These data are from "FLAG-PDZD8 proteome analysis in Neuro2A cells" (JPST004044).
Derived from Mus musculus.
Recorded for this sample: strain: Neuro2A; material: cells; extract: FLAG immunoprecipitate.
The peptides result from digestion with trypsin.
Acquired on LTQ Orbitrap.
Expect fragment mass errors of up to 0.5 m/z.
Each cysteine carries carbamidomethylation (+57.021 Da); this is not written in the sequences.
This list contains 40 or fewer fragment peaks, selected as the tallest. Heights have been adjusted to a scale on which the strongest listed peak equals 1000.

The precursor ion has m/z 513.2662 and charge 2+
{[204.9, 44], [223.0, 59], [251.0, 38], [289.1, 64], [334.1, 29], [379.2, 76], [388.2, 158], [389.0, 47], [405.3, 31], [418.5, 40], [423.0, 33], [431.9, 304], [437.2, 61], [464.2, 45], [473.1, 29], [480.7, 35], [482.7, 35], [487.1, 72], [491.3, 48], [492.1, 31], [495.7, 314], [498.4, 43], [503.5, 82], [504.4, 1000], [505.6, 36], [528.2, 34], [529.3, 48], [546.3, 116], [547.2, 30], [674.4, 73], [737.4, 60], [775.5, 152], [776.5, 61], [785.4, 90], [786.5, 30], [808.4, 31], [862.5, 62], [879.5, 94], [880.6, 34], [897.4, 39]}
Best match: YSTKQEAAK
Match confidence: high, 99%
Mass error: -1.0 ppm
Intensity explained: 64%
Backbone bonds with an ion: 7 of 8
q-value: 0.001
Order not fixed by the main ion series: Q5-E6
Identified fragments: 504.4 is precursor-H2O(2+), 431.9 is y_8(2+), 388.2 is y_7(2+), 775.5 is y_7, 546.3 is y_5, 879.5 is b_8, 674.4 is y_6, 289.1 is y_3, 776.5 is y_7 isotope, 737.4 is b_6, 223.0 is a_2, 529.3 is y_5-NH3, 251.0 is b_2, 880.6 is b_8 isotope, 528.2 is y_5-H2O, 808.4 is b_7, 547.2 is y_5 isotope, 334.1 is b_3-H2O